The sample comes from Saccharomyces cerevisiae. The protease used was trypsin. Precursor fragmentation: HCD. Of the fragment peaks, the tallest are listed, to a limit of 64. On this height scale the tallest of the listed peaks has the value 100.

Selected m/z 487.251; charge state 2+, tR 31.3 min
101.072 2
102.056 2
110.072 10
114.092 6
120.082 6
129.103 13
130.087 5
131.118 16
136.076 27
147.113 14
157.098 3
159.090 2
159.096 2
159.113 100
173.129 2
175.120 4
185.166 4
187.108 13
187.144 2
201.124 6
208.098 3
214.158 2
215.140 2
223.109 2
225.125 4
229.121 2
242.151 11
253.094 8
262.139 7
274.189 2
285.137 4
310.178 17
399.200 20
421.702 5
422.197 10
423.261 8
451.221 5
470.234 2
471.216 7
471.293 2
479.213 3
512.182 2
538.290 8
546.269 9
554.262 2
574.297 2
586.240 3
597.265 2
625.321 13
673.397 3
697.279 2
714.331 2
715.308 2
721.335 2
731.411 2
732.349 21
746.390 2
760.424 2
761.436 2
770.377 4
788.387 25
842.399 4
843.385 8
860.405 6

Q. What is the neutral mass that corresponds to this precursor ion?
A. Take the m/z, subtract 1.00728, multiply what remains by 2, and you get 972.487 Da.

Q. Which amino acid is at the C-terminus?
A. Lysine (K)

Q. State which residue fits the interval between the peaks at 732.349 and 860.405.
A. Observed 128.056, residue mass 128.059, matched to glutamine (Q).

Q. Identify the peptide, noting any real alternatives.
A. IQWFHDK (0.99)

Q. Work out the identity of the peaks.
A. 147.113 -> y1+ +K | 262.139 -> y2+ +D | 399.200 -> y3+ +H | 546.269 -> y4+ +F | 732.349 -> y5+ +W | 860.405 -> y6+ +Q | 242.151 -> b2+ +IQ | 129.103 -> y1-H2O+ | 130.087 -> y1-NH3+ | 842.399 -> y6-H2O+ | 843.385 -> y6-NH3+ | 421.702 -> y6-H2O++ | 422.197 -> y6-NH3++ | 225.125 -> b2-NH3+ | 214.158 -> a2+ | 471.216 -> int WFH | 586.240 -> int WFHD | 101.072 -> immonium Q | 110.072 -> immonium H | 120.082 -> immonium F | 159.090 -> immonium W

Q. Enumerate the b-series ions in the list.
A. b2.

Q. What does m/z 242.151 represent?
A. The m/z 242.151 peak is b2+, meaning the first 2 residues (IQ), charge 1+.

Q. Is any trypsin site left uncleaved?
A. Missed cleavages: none.

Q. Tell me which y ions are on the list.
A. y1, y2, y3, y4, y5 and y6.